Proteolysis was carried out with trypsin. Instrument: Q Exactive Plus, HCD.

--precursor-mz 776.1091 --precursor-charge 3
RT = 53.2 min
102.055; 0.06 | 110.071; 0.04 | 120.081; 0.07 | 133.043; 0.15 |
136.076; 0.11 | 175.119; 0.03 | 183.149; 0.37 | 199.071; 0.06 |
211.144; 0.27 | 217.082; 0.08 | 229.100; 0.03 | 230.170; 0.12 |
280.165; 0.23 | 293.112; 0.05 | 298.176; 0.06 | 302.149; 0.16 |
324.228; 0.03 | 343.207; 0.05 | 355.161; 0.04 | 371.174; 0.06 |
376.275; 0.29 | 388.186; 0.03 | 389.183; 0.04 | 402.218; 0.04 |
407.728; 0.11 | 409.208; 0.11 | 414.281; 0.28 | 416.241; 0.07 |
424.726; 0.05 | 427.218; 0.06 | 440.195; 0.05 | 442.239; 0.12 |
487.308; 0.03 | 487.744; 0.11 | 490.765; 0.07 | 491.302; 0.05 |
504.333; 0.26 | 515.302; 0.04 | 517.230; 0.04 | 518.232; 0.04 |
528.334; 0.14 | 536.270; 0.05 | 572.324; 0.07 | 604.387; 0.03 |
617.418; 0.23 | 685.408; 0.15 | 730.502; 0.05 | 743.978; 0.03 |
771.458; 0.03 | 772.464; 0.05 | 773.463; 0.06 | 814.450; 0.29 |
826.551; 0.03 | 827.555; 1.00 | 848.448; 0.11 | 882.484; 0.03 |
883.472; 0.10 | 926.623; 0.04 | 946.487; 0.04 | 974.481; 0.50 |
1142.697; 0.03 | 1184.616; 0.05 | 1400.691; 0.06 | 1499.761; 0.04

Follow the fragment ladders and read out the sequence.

The precursor at m/z 776.1091 with charge 3+ has a neutral mass of 2325.305 Da.

y ions: C-terminus first, starting mass water plus a proton (19.018):
y1 376.275: +357.257 = K(+229.16)
y2 504.333: +128.058 = Q
y3 617.418: +113.085 = L/I
y4 730.502: +113.084 = L/I
y5 827.555: +97.053 = P
y6 926.623: +99.068 = V
y8 1142.697: +216.074 = a gap that fits D + T, or E + S (order open)
What remains between the final y ion and the whole peptide (MH+)? 1183.62 = a stretch that the mass alone does not identify

b series | from N-terminus | start H+ (1.007):
b2 402.218: +401.211 = a gap that fits D + G, after taking off the terminal +229.16 (order open)
b3 515.302: +113.084 = L/I
b4 572.324: +57.022 = G
b5 685.408: +113.084 = L/I
b6 814.450: +129.042 = E
b7 974.481: +160.031 = C(+57.02)
b9 1184.616: +210.135 = a gap that fits L/I + P (order open)
b11 1400.691: +216.075 = a gap that fits D + T, or E + S (order open)
b12 1499.761: +99.070 = V

Reading, N- to C-terminus: (401.211 Da)LGLEC[+57.0215](210.135 Da)(216.075 Da)VPLLQK[+229.1629] (unresolved stretches are given as masses). Read L as L or I.

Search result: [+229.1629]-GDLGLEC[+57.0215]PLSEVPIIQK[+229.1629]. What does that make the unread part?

401.211 = [+229.1629]-GD (calculated 401.211)
210.135 = PL (calculated 210.137)
216.075 = SE (calculated 216.075)
Whole peptide: calculated 2325.302 Da, measured 2325.305.

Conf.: 0.99
Interpreted peaks: y1 +K[+229.1629] (376.275), y2 +Q (504.333), y3 +I (617.418), y4 +I (730.502), y5 +P (827.555), y5^2+ (414.281), y6 +V (926.623), y7^2+ +E (528.334), y8 +S (1142.697), b2 +[+229.1629]-GD (402.218), b3 +L (515.302), b4 +G (572.324), b5 +L (685.408), b6 +E (814.450), b7 +C[+57.0215] (974.481), b9 +PL (1184.616), b11 +SE (1400.691), b12 +V (1499.761), a3 (487.308), a7 (946.487), int PL-28 (183.149), int SE-18 (199.071), int PL (211.144), int SE (217.082), int PLS-18 (280.165), int PLS (298.176), int PII (324.228), int C[+57.0215]PL (371.174), int PLSE (427.218), imm. E (102.055), imm. C(cam) (133.043), whole tag (230.170)